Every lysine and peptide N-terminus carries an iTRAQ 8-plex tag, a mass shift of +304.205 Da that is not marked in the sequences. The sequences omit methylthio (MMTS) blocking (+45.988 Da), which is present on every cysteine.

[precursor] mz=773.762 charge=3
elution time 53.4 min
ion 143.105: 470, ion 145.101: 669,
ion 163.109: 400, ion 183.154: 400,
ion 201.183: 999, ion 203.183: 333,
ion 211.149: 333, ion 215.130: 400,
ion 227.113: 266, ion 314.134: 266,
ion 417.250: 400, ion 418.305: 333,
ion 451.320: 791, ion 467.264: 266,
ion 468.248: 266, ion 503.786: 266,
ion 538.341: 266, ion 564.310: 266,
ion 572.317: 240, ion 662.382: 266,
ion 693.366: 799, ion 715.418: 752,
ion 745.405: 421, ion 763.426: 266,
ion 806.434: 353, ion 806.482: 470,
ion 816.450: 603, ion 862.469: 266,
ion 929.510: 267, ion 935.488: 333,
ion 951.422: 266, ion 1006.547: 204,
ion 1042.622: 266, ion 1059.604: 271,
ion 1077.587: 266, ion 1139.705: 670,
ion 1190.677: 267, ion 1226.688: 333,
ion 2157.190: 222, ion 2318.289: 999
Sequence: ETSALEASSPLLTGQILER (prob. 0.90)
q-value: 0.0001 | Species: Homo sapiens | Stretches of unproven order: E1-A4, L5-E6, S9-P10, G14-I16, L17-R19
Peak labels: b4 (693.366) | y6 (715.418) | y7 (816.450) | y3 (417.250) | b6 (935.488) | y11 (1226.688) | y9 (1042.622) | b7 (1006.547)

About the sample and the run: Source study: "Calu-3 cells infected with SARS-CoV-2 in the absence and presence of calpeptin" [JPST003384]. Organism: Homo sapiens. Recorded for this sample: strain: Calu-3; material: cells. Peptides were produced with trypsin as the protease. Which instrument? TripleTOF 5600.